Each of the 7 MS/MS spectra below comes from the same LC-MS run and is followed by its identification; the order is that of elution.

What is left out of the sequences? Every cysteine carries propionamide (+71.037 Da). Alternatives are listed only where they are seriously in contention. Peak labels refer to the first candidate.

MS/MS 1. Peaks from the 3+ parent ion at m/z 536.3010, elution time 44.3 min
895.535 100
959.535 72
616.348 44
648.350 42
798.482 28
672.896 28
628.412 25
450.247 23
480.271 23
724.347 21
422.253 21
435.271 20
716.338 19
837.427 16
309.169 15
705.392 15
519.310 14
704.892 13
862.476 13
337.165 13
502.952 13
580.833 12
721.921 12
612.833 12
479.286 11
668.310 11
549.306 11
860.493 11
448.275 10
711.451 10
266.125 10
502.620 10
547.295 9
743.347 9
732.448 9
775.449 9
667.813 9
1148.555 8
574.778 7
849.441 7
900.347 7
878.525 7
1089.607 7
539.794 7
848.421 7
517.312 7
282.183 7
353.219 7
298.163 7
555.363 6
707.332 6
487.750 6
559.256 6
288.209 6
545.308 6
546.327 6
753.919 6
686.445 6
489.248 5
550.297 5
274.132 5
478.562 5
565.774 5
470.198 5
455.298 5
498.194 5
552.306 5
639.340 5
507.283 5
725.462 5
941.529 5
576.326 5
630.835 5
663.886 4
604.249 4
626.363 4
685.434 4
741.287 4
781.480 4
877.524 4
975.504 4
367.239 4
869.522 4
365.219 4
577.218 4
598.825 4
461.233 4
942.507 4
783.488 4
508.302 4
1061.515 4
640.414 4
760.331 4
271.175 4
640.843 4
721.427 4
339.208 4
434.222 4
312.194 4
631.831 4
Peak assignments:
628.412,y5
775.449,y6 +M[Oxidation]
862.476,y7 +S
959.535,y8 +P
480.271,y8²⁺
612.833,y11²⁺ +AGH
704.892,y13²⁺ +IA
312.194,b3 +TPI
648.350,b7
271.175,y2-NH3
711.451,y6-CH4SO
798.482,y7-CH4SO
895.535,y8-CH4SO
941.529,y8-H2O
942.507,y8-NH3
448.275,y8-CH4SO²⁺
539.794,y9-H2O²⁺
580.833,y11-CH4SO²⁺
639.340,y12-H2O²⁺
672.896,y13-CH4SO²⁺
365.219,b4-H2O
266.125,internal AGH
282.183,internal PIA
337.165,internal AAGH
353.219,internal PIAA
547.295,internal PIAAGH
559.256,internal PSM[Oxidation]NL
705.392,y13²⁺ 13C
Interpretation: TPIAAGHPSM[Oxidation]NLLLR
Posterior probability: 99%
Looks chimeric with: CPGESSHICDFIR, 3+, precursor 535.91. Ions: y3 435.271, y4 550.297, y5 724.347, y6 837.427, y8 1061.515, y9 1148.555

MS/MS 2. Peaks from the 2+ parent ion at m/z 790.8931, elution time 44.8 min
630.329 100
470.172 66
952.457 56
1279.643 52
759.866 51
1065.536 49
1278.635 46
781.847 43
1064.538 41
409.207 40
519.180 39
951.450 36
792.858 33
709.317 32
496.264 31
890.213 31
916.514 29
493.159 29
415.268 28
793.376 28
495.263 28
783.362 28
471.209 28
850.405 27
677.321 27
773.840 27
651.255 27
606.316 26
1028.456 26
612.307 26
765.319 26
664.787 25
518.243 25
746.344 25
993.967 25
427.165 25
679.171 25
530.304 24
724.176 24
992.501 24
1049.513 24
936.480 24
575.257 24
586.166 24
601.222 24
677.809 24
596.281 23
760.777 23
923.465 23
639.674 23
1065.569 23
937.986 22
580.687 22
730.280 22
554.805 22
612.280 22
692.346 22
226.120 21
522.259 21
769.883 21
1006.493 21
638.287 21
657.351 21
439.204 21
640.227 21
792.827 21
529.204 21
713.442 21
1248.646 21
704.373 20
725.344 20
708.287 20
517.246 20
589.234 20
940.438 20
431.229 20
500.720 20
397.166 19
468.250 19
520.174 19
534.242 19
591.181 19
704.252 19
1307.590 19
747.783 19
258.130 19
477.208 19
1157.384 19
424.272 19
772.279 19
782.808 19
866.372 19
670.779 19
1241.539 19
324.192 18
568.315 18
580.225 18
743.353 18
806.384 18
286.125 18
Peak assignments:
793.376,y6
850.405,y7 +G
951.450,y8 +T
1064.538,y9 +L
1278.635,y11 +DV
517.246,b4
630.329,b5 +L
1307.590,b11
286.125,b2-NH3
1065.536,y9 13C
1279.643,y11 13C
Interpretation: CKDVLTGQEFDVR
Posterior probability: 90%

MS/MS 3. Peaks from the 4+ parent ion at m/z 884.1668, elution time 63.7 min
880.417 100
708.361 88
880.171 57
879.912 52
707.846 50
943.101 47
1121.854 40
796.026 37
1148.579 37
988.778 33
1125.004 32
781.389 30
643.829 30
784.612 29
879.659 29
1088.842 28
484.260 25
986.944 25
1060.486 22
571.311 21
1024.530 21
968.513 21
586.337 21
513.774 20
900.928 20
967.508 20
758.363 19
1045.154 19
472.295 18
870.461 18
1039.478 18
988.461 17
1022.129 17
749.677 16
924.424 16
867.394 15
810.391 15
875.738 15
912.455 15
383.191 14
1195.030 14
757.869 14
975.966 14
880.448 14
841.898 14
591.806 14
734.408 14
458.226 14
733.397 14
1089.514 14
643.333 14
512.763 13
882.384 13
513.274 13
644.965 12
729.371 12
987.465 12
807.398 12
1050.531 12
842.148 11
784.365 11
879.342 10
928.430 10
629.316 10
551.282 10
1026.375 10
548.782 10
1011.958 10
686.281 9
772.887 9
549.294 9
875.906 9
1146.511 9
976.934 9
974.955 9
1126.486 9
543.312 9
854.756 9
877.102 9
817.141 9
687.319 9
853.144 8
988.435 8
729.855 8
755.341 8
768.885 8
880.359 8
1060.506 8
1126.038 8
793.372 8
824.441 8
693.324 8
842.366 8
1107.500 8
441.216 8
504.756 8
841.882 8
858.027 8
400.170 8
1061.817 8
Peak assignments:
472.295,y4
586.337,y5 +N
733.397,y6 +F
870.461,y7 +H
967.508,y8 +P
484.260,y8²⁺
1024.530,y9 +G
512.763,y9²⁺
591.806,y11²⁺ +SA
757.869,y14²⁺ +GCT
793.372,y15²⁺ +A
900.928,y17²⁺ +NT
986.944,y19²⁺ +GD
1060.486,y20²⁺ +F
1125.004,y21²⁺ +E
796.026,y22³⁺ +H
988.461,y27³⁺
1045.154,y29³⁺ +GL
1121.854,y31³⁺ +TE
458.226,b5
571.311,b6 +L
708.361,b7 +H
383.191,b8²⁺ +G
912.455,b9 +F
1148.579,b11 +HV
643.333,b12²⁺ +H
707.846,b13²⁺ +E
781.389,b14²⁺ +F
867.394,b16²⁺ +GD
924.424,b17²⁺ +N
974.955,b18²⁺ +T
784.365,y15-H2O²⁺
543.312,a6
879.659,parent-H2O⁴⁺
879.912,parent-NH3⁴⁺
880.171,parent-NH3⁴⁺ 13C
880.417,parent-NH3⁴⁺ 13C2
968.513,y8 13C
Interpretation: GLTEGLHGFHVHEFGDNTAGCTSAGPHFNPLSR
Posterior probability: 99%

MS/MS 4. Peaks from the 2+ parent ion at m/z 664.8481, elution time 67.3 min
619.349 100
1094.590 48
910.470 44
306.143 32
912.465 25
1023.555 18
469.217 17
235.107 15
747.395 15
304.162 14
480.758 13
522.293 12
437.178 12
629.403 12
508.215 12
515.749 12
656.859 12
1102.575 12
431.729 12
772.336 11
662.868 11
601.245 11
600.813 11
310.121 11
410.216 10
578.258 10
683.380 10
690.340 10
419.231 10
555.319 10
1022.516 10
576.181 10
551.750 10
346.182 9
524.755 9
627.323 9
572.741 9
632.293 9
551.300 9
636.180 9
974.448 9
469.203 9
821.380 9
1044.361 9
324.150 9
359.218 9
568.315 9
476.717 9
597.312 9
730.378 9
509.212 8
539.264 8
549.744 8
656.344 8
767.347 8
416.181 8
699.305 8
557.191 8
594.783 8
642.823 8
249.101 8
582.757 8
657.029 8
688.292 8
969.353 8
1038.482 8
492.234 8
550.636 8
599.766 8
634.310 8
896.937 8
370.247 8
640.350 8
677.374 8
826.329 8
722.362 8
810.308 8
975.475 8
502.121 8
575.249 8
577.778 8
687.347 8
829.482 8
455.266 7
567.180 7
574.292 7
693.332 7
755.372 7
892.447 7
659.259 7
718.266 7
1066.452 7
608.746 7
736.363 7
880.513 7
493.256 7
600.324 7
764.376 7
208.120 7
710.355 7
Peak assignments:
522.293,y4
619.349,y5 +P
747.395,y6 +Q
910.470,y7 +Y
1023.555,y8 +L
1094.590,y9 +A
235.107,b2 +YA
306.143,b3 +A
419.231,b4 +L
710.355,b6 +YQ
730.378,y6-NH3
892.447,y7-H2O
693.332,b6-NH3
656.344,parent-NH3²⁺
Interpretation: YAALYQPLFDK
Posterior probability: 99%

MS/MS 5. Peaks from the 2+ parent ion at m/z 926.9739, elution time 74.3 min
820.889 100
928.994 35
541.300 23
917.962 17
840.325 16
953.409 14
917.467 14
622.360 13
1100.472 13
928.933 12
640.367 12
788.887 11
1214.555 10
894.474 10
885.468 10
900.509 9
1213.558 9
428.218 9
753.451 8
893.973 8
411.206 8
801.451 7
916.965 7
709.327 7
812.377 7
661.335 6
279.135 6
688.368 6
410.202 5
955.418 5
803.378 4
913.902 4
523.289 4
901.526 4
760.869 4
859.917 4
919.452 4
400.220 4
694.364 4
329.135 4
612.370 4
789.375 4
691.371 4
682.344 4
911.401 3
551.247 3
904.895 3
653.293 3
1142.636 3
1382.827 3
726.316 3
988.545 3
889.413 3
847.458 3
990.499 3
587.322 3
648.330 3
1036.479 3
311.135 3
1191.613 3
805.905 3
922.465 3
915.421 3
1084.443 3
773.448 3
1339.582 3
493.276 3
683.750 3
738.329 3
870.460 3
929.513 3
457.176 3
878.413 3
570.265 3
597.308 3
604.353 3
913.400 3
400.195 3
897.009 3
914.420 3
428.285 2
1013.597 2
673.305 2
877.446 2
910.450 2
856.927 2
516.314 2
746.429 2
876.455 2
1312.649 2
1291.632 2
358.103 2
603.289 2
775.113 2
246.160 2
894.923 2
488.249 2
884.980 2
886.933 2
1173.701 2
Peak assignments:
551.247,y4
840.325,y6 +CD
953.409,y7 +L
1100.472,y8 +F
1213.558,y9 +L
1312.649,y10 +V
820.889,y14²⁺
541.300,b6
640.367,b7 +V
753.451,b8 +L
900.509,b9 +F
1013.597,b10 +L
889.413,y7-CH4SO
1036.479,y8-CH4SO
788.887,y14-CH4SO²⁺
812.377,y14-NH3²⁺
523.289,b6-H2O
622.360,b7-H2O
612.370,a7
917.962,parent-H2O²⁺
1214.555,y9 13C
Interpretation: VLPGSSVLFLCDM[Oxidation]QEK
Posterior probability: 99%

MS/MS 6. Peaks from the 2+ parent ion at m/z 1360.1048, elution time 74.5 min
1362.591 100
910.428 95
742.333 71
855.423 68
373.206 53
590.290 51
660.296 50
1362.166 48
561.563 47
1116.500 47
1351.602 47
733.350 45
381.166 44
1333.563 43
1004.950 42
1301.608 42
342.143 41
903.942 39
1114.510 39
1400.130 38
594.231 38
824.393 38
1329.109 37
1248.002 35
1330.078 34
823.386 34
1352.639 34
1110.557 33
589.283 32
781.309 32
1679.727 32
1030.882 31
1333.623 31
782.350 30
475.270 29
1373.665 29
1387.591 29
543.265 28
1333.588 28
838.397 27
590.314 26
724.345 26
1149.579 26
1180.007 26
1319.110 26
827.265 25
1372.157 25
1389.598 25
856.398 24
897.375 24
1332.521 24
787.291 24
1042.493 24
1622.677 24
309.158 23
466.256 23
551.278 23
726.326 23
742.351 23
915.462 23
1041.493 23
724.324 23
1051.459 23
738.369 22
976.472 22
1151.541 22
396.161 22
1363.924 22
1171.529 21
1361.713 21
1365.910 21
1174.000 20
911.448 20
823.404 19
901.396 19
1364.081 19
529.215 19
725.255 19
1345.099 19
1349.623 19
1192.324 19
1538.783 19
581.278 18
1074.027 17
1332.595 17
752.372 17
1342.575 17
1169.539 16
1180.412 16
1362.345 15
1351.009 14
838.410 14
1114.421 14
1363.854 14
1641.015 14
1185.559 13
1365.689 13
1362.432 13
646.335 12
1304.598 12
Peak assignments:
589.283,y5
752.372,y6 +Y
823.386,y7 +A
910.428,y8 +S
1387.591,y12
742.333,b6
855.423,b7 +I
1041.493,b9 +GE
1169.539,b11 +GA
1332.595,b12 +Y
1389.598,b13 +G
724.324,b6-H2O
838.397,b7-NH3
1151.541,b11-H2O
1351.602,parent-NH3²⁺
1042.493,b9 13C
1333.588,b12 13C
Interpretation: YTNLSYIGEGAYGM[Oxidation]VCSAYDNVNK
Posterior probability: 90%

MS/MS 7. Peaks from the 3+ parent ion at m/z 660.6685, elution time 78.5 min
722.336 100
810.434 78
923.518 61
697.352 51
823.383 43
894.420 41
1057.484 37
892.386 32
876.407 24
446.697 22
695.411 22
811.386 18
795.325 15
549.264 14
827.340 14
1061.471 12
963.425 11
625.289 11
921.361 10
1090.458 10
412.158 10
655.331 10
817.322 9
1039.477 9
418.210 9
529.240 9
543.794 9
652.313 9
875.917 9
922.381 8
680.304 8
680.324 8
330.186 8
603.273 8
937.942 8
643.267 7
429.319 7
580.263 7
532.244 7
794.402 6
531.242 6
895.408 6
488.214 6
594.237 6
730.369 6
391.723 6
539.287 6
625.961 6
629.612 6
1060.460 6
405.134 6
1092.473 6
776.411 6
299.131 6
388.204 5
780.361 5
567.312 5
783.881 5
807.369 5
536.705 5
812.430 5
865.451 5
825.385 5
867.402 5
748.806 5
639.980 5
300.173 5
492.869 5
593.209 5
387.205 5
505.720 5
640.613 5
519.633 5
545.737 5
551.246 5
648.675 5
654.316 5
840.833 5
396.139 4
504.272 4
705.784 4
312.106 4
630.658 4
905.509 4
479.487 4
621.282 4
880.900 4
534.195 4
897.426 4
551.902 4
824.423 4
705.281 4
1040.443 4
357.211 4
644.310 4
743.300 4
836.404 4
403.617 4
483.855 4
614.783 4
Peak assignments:
625.289,y5
722.336,y6 +P
823.383,y7 +T
894.420,y8 +A
1057.484,y9 +Y
529.240,y9²⁺
357.211,b3 +DLK
697.352,b6 +PEN
810.434,b7 +L
923.518,b8 +L
543.794,b9²⁺ +Y
876.407,y8-H2O
1039.477,y9-H2O
680.324,b6-NH3
905.509,b8-H2O
567.312,internal PENLL
Interpretation: DLKPENLLYATPFEDSK
Posterior probability: 99%

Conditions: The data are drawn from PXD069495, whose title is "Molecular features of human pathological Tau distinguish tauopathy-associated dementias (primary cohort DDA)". Derived from Homo sapiens. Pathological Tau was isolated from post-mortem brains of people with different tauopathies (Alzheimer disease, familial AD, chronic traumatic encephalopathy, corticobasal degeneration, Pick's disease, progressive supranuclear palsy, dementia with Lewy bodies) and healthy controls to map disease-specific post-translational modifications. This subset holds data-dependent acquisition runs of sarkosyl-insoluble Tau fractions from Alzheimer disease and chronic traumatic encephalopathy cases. The sample: material: cerebral cortex; clinical group: chronic traumatic encephalopathy; extract: sarkosyl-insoluble fraction. Enzyme used for proteolysis: trypsin. The measurements were made on timsTOF Pro.